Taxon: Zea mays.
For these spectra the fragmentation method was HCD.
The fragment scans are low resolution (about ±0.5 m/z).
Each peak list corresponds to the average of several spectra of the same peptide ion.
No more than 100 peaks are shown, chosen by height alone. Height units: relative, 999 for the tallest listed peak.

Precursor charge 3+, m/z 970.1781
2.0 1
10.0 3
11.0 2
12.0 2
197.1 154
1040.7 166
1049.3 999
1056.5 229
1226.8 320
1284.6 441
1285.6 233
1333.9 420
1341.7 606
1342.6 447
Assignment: NQLTELITGLGAQDLGPMSLGLSHSLSR
Certainty: 0.60
Not ruled out: none in contention
Peaks accounted for: 1049.3 [y21++] | 1056.5 [y10] | 1226.8 [y24++] | 1284.6 [y12] | 1285.6 [y12 M+1] | 1333.9 [y26++] | 1341.7 [y13] | 1342.6 [y13 M+1]